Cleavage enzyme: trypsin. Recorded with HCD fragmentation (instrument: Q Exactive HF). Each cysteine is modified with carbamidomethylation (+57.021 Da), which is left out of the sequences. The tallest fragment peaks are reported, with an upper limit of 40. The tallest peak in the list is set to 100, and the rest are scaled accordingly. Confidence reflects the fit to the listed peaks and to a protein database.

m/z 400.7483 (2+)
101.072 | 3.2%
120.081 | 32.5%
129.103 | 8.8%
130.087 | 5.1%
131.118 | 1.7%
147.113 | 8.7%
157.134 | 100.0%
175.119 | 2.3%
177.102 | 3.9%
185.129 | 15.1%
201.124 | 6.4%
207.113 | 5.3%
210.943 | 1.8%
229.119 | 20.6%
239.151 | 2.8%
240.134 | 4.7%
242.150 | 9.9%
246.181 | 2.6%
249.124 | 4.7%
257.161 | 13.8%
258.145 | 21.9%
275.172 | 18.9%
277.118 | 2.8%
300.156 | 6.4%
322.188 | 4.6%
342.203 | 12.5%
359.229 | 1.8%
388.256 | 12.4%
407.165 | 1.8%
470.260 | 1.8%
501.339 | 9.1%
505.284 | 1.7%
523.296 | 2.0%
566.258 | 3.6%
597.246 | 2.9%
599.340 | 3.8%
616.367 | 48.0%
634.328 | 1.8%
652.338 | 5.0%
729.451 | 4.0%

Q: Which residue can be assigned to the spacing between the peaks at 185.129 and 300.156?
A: The gap is 115.027, which matches aspartate (D), residue mass 115.027.

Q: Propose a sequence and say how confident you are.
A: AIDLIQK, probability 99%

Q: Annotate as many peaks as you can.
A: 147.113 [y1]; 275.172 [y2]; 388.256 [y3]; 501.339 [y4]; 616.367 [y5]; 729.451 [y6]; 185.129 [b2]; 300.156 [b3]; 129.103 [y1-H2O]; 130.087 [y1-NH3]; 257.161 [y2-H2O]; 258.145 [y2-NH3]; 599.340 [y5-NH3]; 157.134 [a2]; 201.124 [internal-ID-CO]; 229.119 [internal-ID]; 242.150 [internal-IQ]; 342.203 [internal-IDL]; 470.260 [internal-DLIQ]; 101.072 [imm. Q]

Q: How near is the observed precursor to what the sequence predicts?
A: Error in ppm: +2.1 (calculated m/z 400.7475).

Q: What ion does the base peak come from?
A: m/z 157.134: a2, the first 2 residues (AI), charge 1+, minus CO.